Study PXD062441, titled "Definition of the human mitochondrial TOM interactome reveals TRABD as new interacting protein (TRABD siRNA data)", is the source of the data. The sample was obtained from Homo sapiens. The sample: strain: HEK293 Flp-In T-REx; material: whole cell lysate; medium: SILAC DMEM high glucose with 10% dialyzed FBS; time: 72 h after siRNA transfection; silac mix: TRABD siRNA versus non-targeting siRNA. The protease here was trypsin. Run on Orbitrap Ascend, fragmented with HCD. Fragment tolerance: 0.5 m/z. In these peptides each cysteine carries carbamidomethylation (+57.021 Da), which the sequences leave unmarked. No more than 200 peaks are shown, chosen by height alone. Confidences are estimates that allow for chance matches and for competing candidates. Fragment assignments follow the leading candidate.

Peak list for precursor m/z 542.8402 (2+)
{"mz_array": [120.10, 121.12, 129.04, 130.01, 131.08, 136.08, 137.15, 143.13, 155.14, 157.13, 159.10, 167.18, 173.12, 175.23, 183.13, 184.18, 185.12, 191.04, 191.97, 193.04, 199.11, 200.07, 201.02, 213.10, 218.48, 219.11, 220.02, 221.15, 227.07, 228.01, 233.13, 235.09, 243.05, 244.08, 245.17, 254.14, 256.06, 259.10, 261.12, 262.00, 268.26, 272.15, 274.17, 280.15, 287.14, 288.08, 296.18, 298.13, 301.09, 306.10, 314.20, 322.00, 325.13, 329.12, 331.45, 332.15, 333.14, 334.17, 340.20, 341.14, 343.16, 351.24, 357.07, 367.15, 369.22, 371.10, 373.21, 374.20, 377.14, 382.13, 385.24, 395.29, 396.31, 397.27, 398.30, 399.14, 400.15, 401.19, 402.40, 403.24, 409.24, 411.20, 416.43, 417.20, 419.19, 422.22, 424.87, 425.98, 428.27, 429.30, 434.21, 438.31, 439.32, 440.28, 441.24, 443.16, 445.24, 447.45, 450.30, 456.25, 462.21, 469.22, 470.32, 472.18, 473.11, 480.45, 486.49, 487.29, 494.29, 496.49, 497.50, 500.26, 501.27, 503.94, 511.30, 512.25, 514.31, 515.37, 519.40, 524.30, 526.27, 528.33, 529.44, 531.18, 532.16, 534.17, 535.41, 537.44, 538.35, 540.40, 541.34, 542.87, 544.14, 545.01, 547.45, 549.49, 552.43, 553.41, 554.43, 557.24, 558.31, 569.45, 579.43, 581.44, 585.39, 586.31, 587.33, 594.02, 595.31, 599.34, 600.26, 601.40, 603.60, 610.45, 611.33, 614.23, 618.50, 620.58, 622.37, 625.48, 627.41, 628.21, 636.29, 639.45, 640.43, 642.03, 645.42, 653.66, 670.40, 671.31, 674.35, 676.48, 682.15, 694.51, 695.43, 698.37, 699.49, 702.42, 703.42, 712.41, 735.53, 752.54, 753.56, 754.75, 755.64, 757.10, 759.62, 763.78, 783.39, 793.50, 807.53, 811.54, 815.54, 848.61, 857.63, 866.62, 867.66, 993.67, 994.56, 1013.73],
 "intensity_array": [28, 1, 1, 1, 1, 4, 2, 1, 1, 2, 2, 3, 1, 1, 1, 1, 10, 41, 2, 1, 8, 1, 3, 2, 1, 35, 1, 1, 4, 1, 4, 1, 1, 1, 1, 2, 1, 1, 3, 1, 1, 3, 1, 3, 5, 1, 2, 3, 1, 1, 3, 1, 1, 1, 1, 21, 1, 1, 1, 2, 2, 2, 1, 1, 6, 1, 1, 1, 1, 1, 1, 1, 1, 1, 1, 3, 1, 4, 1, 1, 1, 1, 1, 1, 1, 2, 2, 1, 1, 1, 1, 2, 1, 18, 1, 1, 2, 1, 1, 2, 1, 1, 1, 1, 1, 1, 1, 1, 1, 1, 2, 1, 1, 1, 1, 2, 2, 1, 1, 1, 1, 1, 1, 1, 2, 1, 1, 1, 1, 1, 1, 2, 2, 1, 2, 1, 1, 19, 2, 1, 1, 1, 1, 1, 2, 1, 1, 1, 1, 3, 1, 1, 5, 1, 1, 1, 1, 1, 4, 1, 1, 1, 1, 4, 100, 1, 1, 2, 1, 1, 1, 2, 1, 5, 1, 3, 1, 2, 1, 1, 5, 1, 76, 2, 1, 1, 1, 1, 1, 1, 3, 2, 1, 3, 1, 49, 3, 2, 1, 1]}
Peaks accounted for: 640.43 y6 | 753.56 y7 | 866.62 y8 | 191.04 a2 | 219.11 b2 | 120.10 immonium F | 332.15 b3 | 553.41 y5 | 440.28 y4 | 185.12 y1 | 369.22 y3 | 735.53 y7-H2O | 622.37 y6-H2O | 314.20 b3-H2O | 698.37 b7-H2O | 848.61 y8-H2O | 167.18 y1-H2O | 867.66 y8 isotope | 280.15 y2-H2O | 298.13 y2 | 201.02 b2-H2O | 422.22 y4-H2O | 514.31 b5-H2O | 351.24 y3-H2O | 554.43 y5 isotope | 754.75 y7 isotope | 441.24 y4 isotope | 699.49 b7-H2O isotope | 515.37 b5-H2O isotope
Likeliest peptide: AFLLSLAALR(+10) [99%]
Mods: a heavy SILAC label on R10
Error: -2.0 ppm
Species: Homo sapiens
Observed mass: 1083.666 Da